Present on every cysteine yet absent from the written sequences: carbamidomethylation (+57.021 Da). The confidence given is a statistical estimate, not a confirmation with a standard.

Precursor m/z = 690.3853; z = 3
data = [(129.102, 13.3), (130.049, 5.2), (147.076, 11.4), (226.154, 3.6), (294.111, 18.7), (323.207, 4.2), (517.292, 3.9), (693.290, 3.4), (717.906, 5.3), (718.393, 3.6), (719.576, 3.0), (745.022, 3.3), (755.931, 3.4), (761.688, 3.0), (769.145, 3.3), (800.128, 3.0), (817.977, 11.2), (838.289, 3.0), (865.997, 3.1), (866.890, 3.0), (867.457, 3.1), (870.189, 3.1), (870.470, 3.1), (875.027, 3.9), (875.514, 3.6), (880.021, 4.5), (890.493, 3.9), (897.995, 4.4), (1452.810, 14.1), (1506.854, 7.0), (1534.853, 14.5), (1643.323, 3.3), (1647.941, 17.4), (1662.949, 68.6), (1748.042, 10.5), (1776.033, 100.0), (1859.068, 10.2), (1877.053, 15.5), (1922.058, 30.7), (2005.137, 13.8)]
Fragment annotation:
- 130.049: y1-NH3
- 147.076: y1
- 226.154: b2
- 294.111: y2
- 323.207: b3
- 717.906: b13-H2O++
- 1452.810: b13
- 1662.949: b15
- 1748.042: a16
- 1776.033: b16
- 1859.068: b17-CH4SO
- 1877.053: y17-CH4SO
Ranking: {"KPPKPVSKMRMATPLLM[+15.9949]Q": 0.90}
Modifications: oxidation on M17
Formula: C91H161N25O23S3
Monoisotopic mass: 2068.1359 Da
Precursor error: -0.9 ppm
Bond coverage: 6 of 17
Measured neutral mass: 2068.134 Da
Order taken from the database: K1-P2, K4-T13, P14-L15

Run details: PMA-differentiated THP-1 cells infected with BCG-GFP; lysis, immunoprecipitation with W6/32 (HLA class I), acid elution, RP-HPLC cleanup into two pooled fractions (odd/even); nanoLC-MS/MS on Orbitrap Fusion Lumos, HCD, searched with no enzyme specificity. Experimental condition: organism: Homo sapiens infected with Mycobacterium bovis BCG; strain: THP-1; material: macrophage-like cells (PMA-differentiated); treatment: infection with BCG-GFP; extract: HLA class I-bound peptides (W6/32 immunoprecipitation); fraction: pooled odd HPLC fractions. No protease digestion was performed before the peptides were measured. Note that the instrument was Orbitrap Fusion Lumos.